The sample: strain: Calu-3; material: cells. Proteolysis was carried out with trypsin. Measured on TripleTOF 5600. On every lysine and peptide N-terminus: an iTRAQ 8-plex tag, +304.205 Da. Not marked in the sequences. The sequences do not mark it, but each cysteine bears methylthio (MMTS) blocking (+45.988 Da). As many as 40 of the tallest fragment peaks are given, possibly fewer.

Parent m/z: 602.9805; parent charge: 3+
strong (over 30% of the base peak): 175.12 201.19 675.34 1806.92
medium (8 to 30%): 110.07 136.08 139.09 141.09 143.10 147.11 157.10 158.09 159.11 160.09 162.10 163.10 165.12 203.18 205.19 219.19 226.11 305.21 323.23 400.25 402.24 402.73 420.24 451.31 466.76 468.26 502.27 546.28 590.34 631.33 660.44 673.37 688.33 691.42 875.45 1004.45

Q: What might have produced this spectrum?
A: RQVDEAEEEIER (fairly confident, 90%)

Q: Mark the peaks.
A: 158.09: y(1)-NH3, 175.12: y(1), 402.24: b(4)++, 466.76: b(5)++, 502.27: b(6)++, 546.28: y(4), 631.33: b(8)++, 660.44: a(3), 675.34: y(5), 1004.45: y(8), 1806.92: parent

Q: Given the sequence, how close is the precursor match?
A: Calculated m/z 602.9760 implies an error of +7.4 ppm.

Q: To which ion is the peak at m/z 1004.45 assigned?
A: At m/z 1004.45: y(8), corresponding to the last 8 residues (EAEEEIER), charge 1+.

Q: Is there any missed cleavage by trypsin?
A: The number of missed sites is 1: after R1.